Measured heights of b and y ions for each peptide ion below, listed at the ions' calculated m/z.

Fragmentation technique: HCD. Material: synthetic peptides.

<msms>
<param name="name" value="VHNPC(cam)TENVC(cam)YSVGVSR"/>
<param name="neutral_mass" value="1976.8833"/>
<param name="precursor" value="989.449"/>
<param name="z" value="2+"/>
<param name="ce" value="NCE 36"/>
<peakList>
<peak mz="175.119" intensity="9" ion="y1+"/>
<peak mz="237.135" intensity="100" ion="b2+"/>
<peak mz="262.151" intensity="3" ion="y2+"/>
<peak mz="351.178" intensity="53" ion="b3+"/>
<peak mz="418.241" intensity="12" ion="y4+"/>
<peak mz="517.309" intensity="2" ion="y5+"/>
<peak mz="604.341" intensity="7" ion="y6+"/>
<peak mz="767.405" intensity="3" ion="y7+"/>
<peak mz="927.435" intensity="24" ion="y8+"/>
<peak mz="1026.504" intensity="7" ion="y9+"/>
<peak mz="1140.547" intensity="13" ion="y10+"/>
<peak mz="1269.589" intensity="6" ion="y11+"/>
<peak mz="1370.637" intensity="7" ion="y12+"/>
<peak mz="1627.720" intensity="28" ion="y14+"/>
<peak mz="1741.763" intensity="3" ion="y15+"/>
</peakList>
</msms>

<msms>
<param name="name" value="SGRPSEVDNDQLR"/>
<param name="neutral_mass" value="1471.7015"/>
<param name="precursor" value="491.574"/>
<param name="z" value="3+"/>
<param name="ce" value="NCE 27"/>
<peakList>
<peak mz="145.061" intensity="1" ion="b2+"/>
<peak mz="175.119" intensity="11" ion="y1+"/>
<peak mz="208.634" intensity="1" ion="y3++"/>
<peak mz="243.127" intensity="2" ion="b5++"/>
<peak mz="266.148" intensity="1" ion="y4++"/>
<peak mz="288.203" intensity="12" ion="y2+"/>
<peak mz="301.162" intensity="10" ion="b3+"/>
<peak mz="307.648" intensity="14" ion="b6++"/>
<peak mz="323.169" intensity="3" ion="y5++"/>
<peak mz="357.182" intensity="11" ion="b7++"/>
<peak mz="380.683" intensity="2" ion="y6++"/>
<peak mz="398.215" intensity="1" ion="b4+"/>
<peak mz="414.696" intensity="8" ion="b8++"/>
<peak mz="416.262" intensity="19" ion="y3+"/>
<peak mz="430.217" intensity="3" ion="y7++"/>
<peak mz="471.717" intensity="2" ion="b9++"/>
<peak mz="485.247" intensity="8" ion="b5+"/>
<peak mz="529.231" intensity="4" ion="b10++"/>
<peak mz="531.289" intensity="27" ion="y4+"/>
<peak mz="538.254" intensity="1" ion="y9++"/>
<peak mz="586.781" intensity="1" ion="y10++"/>
<peak mz="593.260" intensity="1" ion="b11++"/>
<peak mz="614.289" intensity="100" ion="b6+"/>
<peak mz="645.331" intensity="36" ion="y5+"/>
<peak mz="664.831" intensity="1" ion="y11++"/>
<peak mz="693.342" intensity="2" ion="y12++"/>
<peak mz="713.358" intensity="20" ion="b7+"/>
<peak mz="760.358" intensity="54" ion="y6+"/>
<peak mz="828.385" intensity="14" ion="b8+"/>
<peak mz="859.427" intensity="5" ion="y7+"/>
<peak mz="942.428" intensity="1" ion="b9+"/>
<peak mz="1057.454" intensity="1" ion="b10+"/>
<peak mz="1185.513" intensity="1" ion="b11+"/>
</peakList>
</msms>

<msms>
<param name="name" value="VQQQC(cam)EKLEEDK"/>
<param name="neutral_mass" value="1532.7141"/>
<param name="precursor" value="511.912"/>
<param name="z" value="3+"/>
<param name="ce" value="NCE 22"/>
<peakList>
<peak mz="147.113" intensity="2" ion="y1+"/>
<peak mz="228.134" intensity="29" ion="b2+"/>
<peak mz="262.140" intensity="6" ion="y2+"/>
<peak mz="356.193" intensity="2" ion="b3+"/>
<peak mz="381.206" intensity="1" ion="y6++"/>
<peak mz="391.182" intensity="1" ion="y3+"/>
<peak mz="445.727" intensity="1" ion="y7++"/>
<peak mz="451.213" intensity="1" ion="b7++"/>
<peak mz="484.251" intensity="1" ion="b4+"/>
<peak mz="507.755" intensity="1" ion="b8++"/>
<peak mz="520.225" intensity="1" ion="y4+"/>
<peak mz="525.742" intensity="3" ion="y8++"/>
<peak mz="572.277" intensity="2" ion="b9++"/>
<peak mz="589.772" intensity="10" ion="y9++"/>
<peak mz="633.309" intensity="2" ion="y5+"/>
<peak mz="636.798" intensity="5" ion="b10++"/>
<peak mz="644.282" intensity="1" ion="b5+"/>
<peak mz="653.801" intensity="100" ion="y10++"/>
<peak mz="694.312" intensity="2" ion="b11++"/>
<peak mz="717.830" intensity="28" ion="y11++"/>
<peak mz="761.404" intensity="1" ion="y6+"/>
<peak mz="773.325" intensity="1" ion="b6+"/>
<peak mz="1050.477" intensity="1" ion="y8+"/>
</peakList>
</msms>

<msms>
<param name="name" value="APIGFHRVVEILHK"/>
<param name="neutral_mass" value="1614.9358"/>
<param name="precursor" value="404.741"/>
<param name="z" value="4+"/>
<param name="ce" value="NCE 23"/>
<peakList>
<peak mz="147.113" intensity="5" ion="y1+"/>
<peak mz="169.097" intensity="9" ion="b2+"/>
<peak mz="199.132" intensity="1" ion="y3++"/>
<peak mz="255.674" intensity="4" ion="y4++"/>
<peak mz="282.181" intensity="1" ion="b3+"/>
<peak mz="284.172" intensity="6" ion="y2+"/>
<peak mz="369.542" intensity="3" ion="b10+++"/>
<peak mz="377.565" intensity="2" ion="y9+++"/>
<peak mz="397.256" intensity="7" ion="y3+"/>
<peak mz="426.587" intensity="3" ion="y10+++"/>
<peak mz="445.595" intensity="20" ion="y11+++"/>
<peak mz="483.289" intensity="54" ion="y12+++"/>
<peak mz="489.288" intensity="1" ion="b9++"/>
<peak mz="497.314" intensity="2" ion="y8++"/>
<peak mz="515.640" intensity="100" ion="y13+++"/>
<peak mz="553.809" intensity="10" ion="b10++"/>
<peak mz="565.843" intensity="6" ion="y9++"/>
<peak mz="610.351" intensity="5" ion="b11++"/>
<peak mz="639.378" intensity="7" ion="y10++"/>
<peak mz="639.382" intensity="7" ion="y5+"/>
<peak mz="666.893" intensity="2" ion="b12++"/>
<peak mz="667.888" intensity="45" ion="y11++"/>
<peak mz="724.430" intensity="9" ion="y12++"/>
<peak mz="738.451" intensity="1" ion="y6+"/>
</peakList>
</msms>

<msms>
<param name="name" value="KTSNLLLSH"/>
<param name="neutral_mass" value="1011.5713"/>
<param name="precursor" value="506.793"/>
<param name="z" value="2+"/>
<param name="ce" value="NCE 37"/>
<peakList>
<peak mz="156.077" intensity="100" ion="y1+"/>
<peak mz="230.150" intensity="3" ion="b2+"/>
<peak mz="243.109" intensity="63" ion="y2+"/>
<peak mz="317.182" intensity="2" ion="b3+"/>
<peak mz="356.193" intensity="25" ion="y3+"/>
<peak mz="429.258" intensity="2" ion="b8++"/>
<peak mz="469.277" intensity="14" ion="y4+"/>
<peak mz="544.309" intensity="8" ion="b5+"/>
<peak mz="582.361" intensity="5" ion="y5+"/>
<peak mz="657.393" intensity="9" ion="b6+"/>
<peak mz="696.404" intensity="4" ion="y6+"/>
<peak mz="770.477" intensity="3" ion="b7+"/>
<peak mz="783.436" intensity="10" ion="y7+"/>
<peak mz="857.509" intensity="2" ion="b8+"/>
<peak mz="884.484" intensity="9" ion="y8+"/>
</peakList>
</msms>

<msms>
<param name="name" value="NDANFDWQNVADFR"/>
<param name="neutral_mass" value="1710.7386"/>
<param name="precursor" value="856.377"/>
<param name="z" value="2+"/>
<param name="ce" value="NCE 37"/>
<peakList>
<peak mz="175.119" intensity="14" ion="y1+"/>
<peak mz="230.077" intensity="38" ion="b2+"/>
<peak mz="301.114" intensity="23" ion="b3+"/>
<peak mz="322.187" intensity="100" ion="y2+"/>
<peak mz="415.157" intensity="5" ion="b4+"/>
<peak mz="437.214" intensity="7" ion="y3+"/>
<peak mz="508.251" intensity="10" ion="y4+"/>
<peak mz="562.226" intensity="3" ion="b5+"/>
<peak mz="607.320" intensity="6" ion="y5+"/>
<peak mz="677.253" intensity="1" ion="b6+"/>
<peak mz="721.363" intensity="14" ion="y6+"/>
<peak mz="849.421" intensity="12" ion="y7+"/>
<peak mz="863.332" intensity="1" ion="b7+"/>
<peak mz="1035.501" intensity="23" ion="y8+"/>
<peak mz="1150.528" intensity="13" ion="y9+"/>
<peak mz="1297.596" intensity="6" ion="y10+"/>
<peak mz="1411.639" intensity="4" ion="y11+"/>
<peak mz="1482.676" intensity="1" ion="y12+"/>
</peakList>
</msms>

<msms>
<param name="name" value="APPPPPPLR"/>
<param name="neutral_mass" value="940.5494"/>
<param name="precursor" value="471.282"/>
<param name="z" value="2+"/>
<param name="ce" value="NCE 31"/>
<peakList>
<peak mz="169.097" intensity="35" ion="b2+"/>
<peak mz="175.119" intensity="7" ion="y1+"/>
<peak mz="241.658" intensity="2" ion="y4++"/>
<peak mz="266.150" intensity="7" ion="b3+"/>
<peak mz="288.203" intensity="1" ion="y2+"/>
<peak mz="290.184" intensity="12" ion="y5++"/>
<peak mz="338.711" intensity="28" ion="y6++"/>
<peak mz="363.203" intensity="1" ion="b4+"/>
<peak mz="385.256" intensity="3" ion="y3+"/>
<peak mz="387.237" intensity="34" ion="y7++"/>
<peak mz="435.763" intensity="18" ion="y8++"/>
<peak mz="482.309" intensity="5" ion="y4+"/>
<peak mz="579.361" intensity="24" ion="y5+"/>
<peak mz="676.414" intensity="41" ion="y6+"/>
<peak mz="773.467" intensity="100" ion="y7+"/>
<peak mz="870.520" intensity="1" ion="y8+"/>
</peakList>
</msms>